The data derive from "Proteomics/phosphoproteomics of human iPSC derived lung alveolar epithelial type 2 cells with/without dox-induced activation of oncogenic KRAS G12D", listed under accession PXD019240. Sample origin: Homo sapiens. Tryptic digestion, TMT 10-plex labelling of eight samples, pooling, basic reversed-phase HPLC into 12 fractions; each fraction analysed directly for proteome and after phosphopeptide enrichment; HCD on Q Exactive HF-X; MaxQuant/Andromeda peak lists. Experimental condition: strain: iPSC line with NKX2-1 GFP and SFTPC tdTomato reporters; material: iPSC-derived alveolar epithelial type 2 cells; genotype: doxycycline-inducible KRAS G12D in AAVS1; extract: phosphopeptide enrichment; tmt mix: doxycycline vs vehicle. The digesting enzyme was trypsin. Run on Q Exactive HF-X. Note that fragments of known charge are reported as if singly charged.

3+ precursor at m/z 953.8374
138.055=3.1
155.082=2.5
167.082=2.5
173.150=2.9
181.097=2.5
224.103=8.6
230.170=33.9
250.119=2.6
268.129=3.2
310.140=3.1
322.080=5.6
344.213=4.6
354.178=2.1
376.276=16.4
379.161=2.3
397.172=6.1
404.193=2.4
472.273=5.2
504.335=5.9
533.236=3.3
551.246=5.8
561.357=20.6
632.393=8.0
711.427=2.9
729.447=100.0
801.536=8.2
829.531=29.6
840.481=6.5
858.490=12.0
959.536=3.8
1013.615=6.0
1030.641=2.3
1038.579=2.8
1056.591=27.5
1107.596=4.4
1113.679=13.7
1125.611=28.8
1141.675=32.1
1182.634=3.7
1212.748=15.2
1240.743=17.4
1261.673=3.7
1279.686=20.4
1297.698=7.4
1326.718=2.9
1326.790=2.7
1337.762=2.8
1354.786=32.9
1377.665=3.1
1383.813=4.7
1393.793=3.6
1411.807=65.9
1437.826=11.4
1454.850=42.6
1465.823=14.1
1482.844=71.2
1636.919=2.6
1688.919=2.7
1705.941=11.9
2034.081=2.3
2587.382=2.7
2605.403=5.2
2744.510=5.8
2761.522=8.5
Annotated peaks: 729.447 is y5; 1482.844 is b10; 1411.807 is b9; 1454.850 is a10; 230.170 is tag ion; 1354.786 is b8; 1141.675 is b6; 829.531 is b3; 1125.611 is y9-H3PO4; 1056.591 is y8; 561.357 is y3; 1279.686 is y11-H3PO4; 1240.743 is b7; 376.276 is y1; 1212.748 is a7; 1465.823 is b10-NH3; 1113.679 is a6; 858.490 is y6; 1705.941 is b13-H3PO4; 801.536 is a3; 632.393 is y4; 840.481 is y6-H2O; 1013.615 is b5; 504.335 is y2; 322.080 is internal PGS[Phospho]; 472.273 is b2; 1383.813 is a9; 344.213 is b1; 959.536 is y7; 1182.634 is y10-H3PO4; 1393.793 is b9-H2O; 1377.665 is y11; 1337.762 is b8-NH3; 1038.579 is y8-H2O; 1326.790 is a8; 1636.919 is b12; 155.082 is internal PG; 354.178 is internal PAGQ
Likeliest peptide: [TMT6plex]-NQK[TMT6plex]PSQVNGAPGS[Phospho]PTEPAGQK[TMT6plex]
Assignment confidence: 99%
Other contenders: n/a
Modified residues: a TMT 6/10/11-plex tag on the N-terminus, a TMT 6/10/11-plex tag on K3, phosphorylation on S13 and a TMT 6/10/11-plex tag on K21 | Error: +0.3 ppm | Cleavages seen: 18 of 20 | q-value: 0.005 | Measured neutral mass: 2858.490 Da